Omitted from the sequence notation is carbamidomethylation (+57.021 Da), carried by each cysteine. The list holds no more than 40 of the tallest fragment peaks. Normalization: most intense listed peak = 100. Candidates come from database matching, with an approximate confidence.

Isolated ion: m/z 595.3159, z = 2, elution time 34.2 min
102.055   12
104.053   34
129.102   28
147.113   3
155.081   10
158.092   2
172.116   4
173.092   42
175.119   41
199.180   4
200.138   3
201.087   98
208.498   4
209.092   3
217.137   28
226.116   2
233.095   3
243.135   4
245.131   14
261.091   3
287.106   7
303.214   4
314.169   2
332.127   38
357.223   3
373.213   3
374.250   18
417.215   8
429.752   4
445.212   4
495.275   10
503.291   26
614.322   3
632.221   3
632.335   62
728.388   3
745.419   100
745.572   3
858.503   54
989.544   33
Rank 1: AEMLLEEAKR
Conf.: almost certain, 99%
Theoretical neutral mass: 1188.6173 Da
Bonds covered: 8 of 9
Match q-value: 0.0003
Source protein: Laminin subunit beta-1 (LAMB1, P07942)
Residues: 1571-1580
Observed mass: 1188.617 Da
Order not fixed by the main ion series: A1-E2
Explained peaks:
102.055: immonium E
104.053: immonium M
158.092: y1-NH3
173.092: a2
175.119: y1
200.138: AK internal
201.087: b2
217.137: ML-CO internal
233.095: EM-CO internal
243.135: LE internal
245.131: ML internal
261.091: EM internal
303.214: y2
332.127: b3
357.223: y3-NH3
373.213: y6^2+
374.250: y3
417.215: a4
429.752: y7^2+
445.212: b4
495.275: y8^2+
503.291: y4
614.322: y5-H2O
632.335: y5
728.388: y6-NH3
745.419: y6
858.503: y7
989.544: y8

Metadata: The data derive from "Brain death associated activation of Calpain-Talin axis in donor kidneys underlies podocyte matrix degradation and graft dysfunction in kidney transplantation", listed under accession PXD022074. The sample derives from Homo sapiens. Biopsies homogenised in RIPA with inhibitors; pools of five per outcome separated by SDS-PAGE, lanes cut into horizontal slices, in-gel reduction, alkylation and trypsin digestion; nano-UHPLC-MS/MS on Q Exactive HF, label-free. Sample details: run type: fraction series; material: kidney cortex biopsy, pooled; fraction: gel slice 05. The protease used was trypsin. The mass spectrometer used for acquisition was Q Exactive HF.